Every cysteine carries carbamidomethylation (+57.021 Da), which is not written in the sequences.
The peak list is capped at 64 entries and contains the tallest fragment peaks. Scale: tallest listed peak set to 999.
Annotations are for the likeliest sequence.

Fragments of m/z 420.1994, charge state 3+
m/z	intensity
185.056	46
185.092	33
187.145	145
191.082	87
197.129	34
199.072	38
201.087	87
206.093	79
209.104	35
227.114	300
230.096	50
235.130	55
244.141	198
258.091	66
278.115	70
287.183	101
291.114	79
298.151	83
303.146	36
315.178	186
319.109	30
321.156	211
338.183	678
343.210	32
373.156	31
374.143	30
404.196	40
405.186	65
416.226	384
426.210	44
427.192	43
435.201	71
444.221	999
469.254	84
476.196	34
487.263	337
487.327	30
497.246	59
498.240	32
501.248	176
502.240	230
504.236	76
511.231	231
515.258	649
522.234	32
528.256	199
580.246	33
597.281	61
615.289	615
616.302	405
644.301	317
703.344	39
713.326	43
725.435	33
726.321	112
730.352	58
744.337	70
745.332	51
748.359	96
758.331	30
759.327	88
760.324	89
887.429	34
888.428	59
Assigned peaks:
  338.183 y2
  528.256 y3
  615.289 y4
  744.337 y5
  244.141 b2
  315.178 b3
  444.221 b4
  515.258 b5
  644.301 b6
  321.156 y2-NH3
  511.231 y3-NH3
  597.281 y4-H2O
  726.321 y5-H2O
  227.114 b2-NH3
  298.151 b3-NH3
  426.210 b4-H2O
  427.192 b4-NH3
  497.246 b5-H2O
  713.326 b7-H2O
  287.183 a3
  416.226 a4
  487.263 a5
  616.302 a6
  201.087 int(AE)
  278.115 int(SW[Trp->Kynurenin])
What it could be:
1. SRAEAESW[Trp->Kynurenin]YR (90%)
Elemental formula: C53H79N17O19 | Precursor mass error: +2.0 ppm | Bonds covered: 7 of 9 | Precursor neutral mass: 1257.576 Da | Order not fixed by the main ion series: S1-R2, Y9-R10

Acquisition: The digestion used trypsin. Mass spectrometer: Q Exactive. Fragmentation method: HCD.